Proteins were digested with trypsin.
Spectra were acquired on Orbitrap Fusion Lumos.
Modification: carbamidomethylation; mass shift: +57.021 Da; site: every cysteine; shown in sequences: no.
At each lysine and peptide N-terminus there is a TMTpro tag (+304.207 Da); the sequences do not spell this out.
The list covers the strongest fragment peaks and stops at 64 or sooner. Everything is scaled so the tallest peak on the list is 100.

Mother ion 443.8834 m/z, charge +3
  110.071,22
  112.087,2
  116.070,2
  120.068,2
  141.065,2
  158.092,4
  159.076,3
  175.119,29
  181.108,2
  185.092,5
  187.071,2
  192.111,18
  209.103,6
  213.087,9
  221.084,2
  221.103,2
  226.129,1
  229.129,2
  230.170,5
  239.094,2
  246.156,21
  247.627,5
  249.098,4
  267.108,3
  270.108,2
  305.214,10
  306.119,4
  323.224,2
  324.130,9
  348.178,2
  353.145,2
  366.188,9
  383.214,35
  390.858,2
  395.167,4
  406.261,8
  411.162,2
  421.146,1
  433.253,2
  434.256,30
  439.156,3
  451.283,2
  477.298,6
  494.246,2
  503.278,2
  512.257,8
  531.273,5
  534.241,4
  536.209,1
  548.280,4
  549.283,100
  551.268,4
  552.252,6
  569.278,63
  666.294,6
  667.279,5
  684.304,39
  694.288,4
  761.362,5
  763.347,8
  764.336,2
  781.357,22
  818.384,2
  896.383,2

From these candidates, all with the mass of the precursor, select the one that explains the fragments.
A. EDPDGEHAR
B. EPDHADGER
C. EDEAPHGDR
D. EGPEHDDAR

EDPDGEHAR, labeled A. A count of matched b and y ions gives 13 for A, 4 for B, 5 for C and 4 for D.

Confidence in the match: almost certain
Interpreted peaks: 549.283: b2 | 569.278: y5 | 684.304: y6 | 383.214: y3 | 434.256: b1 | 175.119: y1 | 110.071: imm(H) | 781.357: y7 | 246.156: y2 | 192.111: y3^2 | 305.214: intact tag | 324.130: internal GEH | 213.087: internal DP | 366.188: y3-NH3 | 763.347: y7-H2O | 406.261: a1 | 512.257: y4 | 552.252: y5-NH3 | 209.103: internal HA | 666.294: y6-H2O | 185.092: internal DP-CO | 247.627: y4-H2O^2 | 667.279: y6-NH3 | 761.362: b4 | 531.273: b2-H2O | 158.092: y1-NH3 | 551.268: y5-H2O | 249.098: internal EH-H2O | 395.167: internal GEHA | 306.119: internal GEH-H2O | 439.156: internal DGEH | 267.108: internal EH | 159.076: internal GE-CO | 818.384: b5 | 764.336: y7-NH3 | 494.246: y4-H2O | 229.129: y2-NH3 | 896.383: y8 | 270.108: internal PDG | 112.087: imm(R-NH3) | 187.071: internal GE | 181.108: internal HA-CO | 536.209: internal PDGEH